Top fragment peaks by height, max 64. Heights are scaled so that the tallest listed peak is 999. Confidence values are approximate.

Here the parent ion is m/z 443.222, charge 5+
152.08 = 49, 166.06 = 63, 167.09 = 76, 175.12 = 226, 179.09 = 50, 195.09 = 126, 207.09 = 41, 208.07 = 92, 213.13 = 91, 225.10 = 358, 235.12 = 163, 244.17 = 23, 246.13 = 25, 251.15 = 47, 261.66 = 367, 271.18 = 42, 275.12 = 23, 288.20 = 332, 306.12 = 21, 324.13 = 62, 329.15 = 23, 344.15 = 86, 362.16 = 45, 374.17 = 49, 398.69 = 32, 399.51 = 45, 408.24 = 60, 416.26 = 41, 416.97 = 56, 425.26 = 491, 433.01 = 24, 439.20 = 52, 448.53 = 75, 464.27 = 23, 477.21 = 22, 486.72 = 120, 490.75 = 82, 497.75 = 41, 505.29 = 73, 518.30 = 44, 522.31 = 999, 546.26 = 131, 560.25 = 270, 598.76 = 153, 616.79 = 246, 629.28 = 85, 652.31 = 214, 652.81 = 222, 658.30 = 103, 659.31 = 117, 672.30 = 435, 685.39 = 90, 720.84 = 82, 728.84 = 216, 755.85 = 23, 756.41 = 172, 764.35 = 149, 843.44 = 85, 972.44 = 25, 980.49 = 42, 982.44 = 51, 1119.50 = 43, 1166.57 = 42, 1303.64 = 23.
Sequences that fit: no confident match

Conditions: The biological material was derived from Salmo salar. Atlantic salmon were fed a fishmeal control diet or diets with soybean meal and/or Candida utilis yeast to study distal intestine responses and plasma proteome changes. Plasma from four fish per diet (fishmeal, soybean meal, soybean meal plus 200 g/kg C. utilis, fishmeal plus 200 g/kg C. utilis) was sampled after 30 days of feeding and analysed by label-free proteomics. Sample conditions: material: blood plasma. Protein digestion was performed with trypsin. Mass spectrometer: Q Exactive.